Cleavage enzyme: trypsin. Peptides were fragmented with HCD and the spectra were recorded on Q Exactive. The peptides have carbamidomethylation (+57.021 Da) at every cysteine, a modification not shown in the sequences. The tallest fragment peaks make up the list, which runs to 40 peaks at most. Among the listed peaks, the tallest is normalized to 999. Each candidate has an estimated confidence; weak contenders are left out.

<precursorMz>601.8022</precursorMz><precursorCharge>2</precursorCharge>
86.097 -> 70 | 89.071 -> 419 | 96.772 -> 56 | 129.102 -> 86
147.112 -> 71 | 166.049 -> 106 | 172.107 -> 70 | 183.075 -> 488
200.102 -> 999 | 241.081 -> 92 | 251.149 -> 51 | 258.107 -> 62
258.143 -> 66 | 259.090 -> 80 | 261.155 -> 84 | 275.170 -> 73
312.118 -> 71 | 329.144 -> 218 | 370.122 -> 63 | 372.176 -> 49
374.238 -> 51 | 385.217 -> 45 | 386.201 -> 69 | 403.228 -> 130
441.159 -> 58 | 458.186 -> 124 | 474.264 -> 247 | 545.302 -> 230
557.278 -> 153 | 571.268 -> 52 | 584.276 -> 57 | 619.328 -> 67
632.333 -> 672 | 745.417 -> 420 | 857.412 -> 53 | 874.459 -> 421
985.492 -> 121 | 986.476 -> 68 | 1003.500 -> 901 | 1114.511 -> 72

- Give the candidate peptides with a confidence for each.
  AQEELSAAQQK [confident, 99%]

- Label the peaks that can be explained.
  147.112 [y1] | 275.170 [y2] | 403.228 [y3] | 474.264 [y4] | 545.302 [y5] | 632.333 [y6] | 745.417 [y7] | 874.459 [y8] | 1003.500 [y9] | 200.102 [b2] | 329.144 [b3] | 458.186 [b4] | 571.268 [b5] | 129.102 [y1-H2O] | 258.143 [y2-NH3] | 385.217 [y3-H2O] | 386.201 [y3-NH3] | 985.492 [y9-H2O] | 986.476 [y9-NH3] | 557.278 [y10-H2O++] | 183.075 [b2-NH3] | 312.118 [b3-NH3] | 441.159 [b4-NH3] | 172.107 [a2] | 241.081 [internal-EE-H2O] | 258.107 [internal-QE] | 259.090 [internal-EE] | 372.176 [internal-EEL] | 86.097 [imm(L/I)]

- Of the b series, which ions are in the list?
  b2, b3, b4 and b5.

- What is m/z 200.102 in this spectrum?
  For m/z 200.102, the assignment is b2: the first 2 residues (AQ), charge 1+.

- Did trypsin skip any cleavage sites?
  None.

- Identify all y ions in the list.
  y1, y2, y3, y4, y5, y6, y7, y8 and y9.